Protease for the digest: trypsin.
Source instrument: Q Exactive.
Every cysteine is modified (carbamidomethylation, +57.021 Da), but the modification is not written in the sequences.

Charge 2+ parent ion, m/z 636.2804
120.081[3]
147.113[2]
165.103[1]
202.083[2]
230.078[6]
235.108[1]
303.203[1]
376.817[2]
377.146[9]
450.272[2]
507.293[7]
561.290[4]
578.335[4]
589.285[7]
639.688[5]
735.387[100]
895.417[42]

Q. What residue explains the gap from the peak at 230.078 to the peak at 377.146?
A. A gap of 147.068 fits phenylalanine (F), residue mass 147.068.

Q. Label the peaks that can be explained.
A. 147.113 is y1 +K | 303.203 is y3 +GV | 450.272 is y4 +F | 507.293 is y5 +G | 735.387 is y7 +PM | 895.417 is y8 +C | 230.078 is b2 +ND | 377.146 is b3 +F | 202.083 is a2 | 589.285 is internal PMGFGV | 120.081 is imm(F)

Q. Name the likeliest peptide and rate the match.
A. NDFCPMGFGVK
Match probability: 99%

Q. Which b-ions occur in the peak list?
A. b2 and b3.